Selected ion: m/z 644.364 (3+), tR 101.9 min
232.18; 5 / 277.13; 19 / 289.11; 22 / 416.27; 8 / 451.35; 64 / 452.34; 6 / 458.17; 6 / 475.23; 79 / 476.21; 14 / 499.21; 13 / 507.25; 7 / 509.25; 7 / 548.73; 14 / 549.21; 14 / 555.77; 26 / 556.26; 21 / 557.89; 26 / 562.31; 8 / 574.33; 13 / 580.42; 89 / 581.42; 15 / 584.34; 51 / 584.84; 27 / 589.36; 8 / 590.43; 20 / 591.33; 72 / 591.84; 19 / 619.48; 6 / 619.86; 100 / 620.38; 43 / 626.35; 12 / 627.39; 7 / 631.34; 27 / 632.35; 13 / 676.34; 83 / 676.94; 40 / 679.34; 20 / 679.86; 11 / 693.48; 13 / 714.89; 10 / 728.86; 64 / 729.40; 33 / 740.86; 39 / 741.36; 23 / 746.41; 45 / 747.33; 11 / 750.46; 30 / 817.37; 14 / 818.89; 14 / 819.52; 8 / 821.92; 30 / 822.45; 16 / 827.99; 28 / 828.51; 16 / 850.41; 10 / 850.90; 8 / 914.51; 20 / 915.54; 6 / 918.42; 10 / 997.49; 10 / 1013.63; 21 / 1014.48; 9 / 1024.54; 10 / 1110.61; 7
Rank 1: (tmtpro)-EVMDAFLAGLEK(tmtpro)
Estimated probability: 99%
Close rivals: none in contention
Modifications: a TMTpro tag on the N-terminus and a TMTpro tag on K12
Chemical formula: C75[13C]14H145N15[15N]4O25S
Peak assignments: y1 at 451.35, y1+i at 452.34, b6²⁺ at 499.21, b7²⁺ at 555.77, y2-H2O at 562.31, y2 at 580.42, y2+i at 581.42, b8²⁺ at 591.33, b9²⁺ at 619.86, b10²⁺ at 676.34, y3 at 693.48, b11²⁺ at 740.86, y4 at 750.46, a5 at 822.45, b5 at 850.41, b6 at 997.49, b7 at 1110.61

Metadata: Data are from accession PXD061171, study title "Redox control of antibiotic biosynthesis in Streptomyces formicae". This one is from Streptomyces formicae. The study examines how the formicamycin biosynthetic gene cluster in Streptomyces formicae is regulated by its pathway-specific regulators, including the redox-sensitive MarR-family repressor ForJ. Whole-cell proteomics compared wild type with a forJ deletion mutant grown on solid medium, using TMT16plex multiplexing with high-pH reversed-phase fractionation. Digestion: trypsin. Acquisition details: instrument Orbitrap Eclipse, fragmentation CID. Fragment masses are of low resolution, good to about 0.5 m/z.